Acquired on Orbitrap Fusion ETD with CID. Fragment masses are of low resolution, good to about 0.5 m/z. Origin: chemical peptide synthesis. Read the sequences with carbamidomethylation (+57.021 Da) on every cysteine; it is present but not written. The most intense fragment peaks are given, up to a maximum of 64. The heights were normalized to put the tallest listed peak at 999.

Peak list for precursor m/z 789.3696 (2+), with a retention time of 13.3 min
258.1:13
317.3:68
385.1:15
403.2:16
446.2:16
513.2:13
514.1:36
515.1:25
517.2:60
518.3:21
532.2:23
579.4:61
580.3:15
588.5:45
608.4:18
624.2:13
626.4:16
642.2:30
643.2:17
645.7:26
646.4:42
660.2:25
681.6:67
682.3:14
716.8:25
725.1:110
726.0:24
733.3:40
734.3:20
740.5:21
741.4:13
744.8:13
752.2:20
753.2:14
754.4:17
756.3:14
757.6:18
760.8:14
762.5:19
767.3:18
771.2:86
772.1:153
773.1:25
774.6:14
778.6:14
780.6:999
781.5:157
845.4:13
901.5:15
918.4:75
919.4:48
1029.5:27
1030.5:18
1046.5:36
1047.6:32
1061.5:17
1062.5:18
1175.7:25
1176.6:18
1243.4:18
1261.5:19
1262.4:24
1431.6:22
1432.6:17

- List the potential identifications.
  1) ESADEQKGSEAEGLK 0.99

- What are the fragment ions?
  317.3: y3, 446.2: y4, 514.1: b5-H2O, 517.2: y5, 518.3: y5 isotope, 532.2: b5, 579.4: y11-H2O 2+, 588.5: y11 2+, 642.2: b6-H2O, 645.7: y12 2+, 646.4: y6, 660.2: b6, 681.6: y13 2+, 725.1: y14 2+, 733.3: y7, 734.3: y7 isotope, 771.2: b7-NH3, 780.6: p-H2O 2+, 845.4: b8, 918.4: y9, 919.4: y9 isotope, 1029.5: y10-NH3, 1030.5: y10-NH3 isotope, 1046.5: y10, 1061.5: b10, 1175.7: y11, 1176.6: y11 isotope, 1261.5: b12, 1431.6: b14, 1432.6: b14 isotope

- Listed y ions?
  y3, y4, y5, y6, y7, y9, y10, y11, y12, y13 and y14.

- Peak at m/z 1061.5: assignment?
  At m/z 1061.5 the ion is b10, which denotes the first 10 residues (ESADEQKGSE), charge 1+.

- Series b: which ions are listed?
  b5, b6, b8, b10, b12 and b14.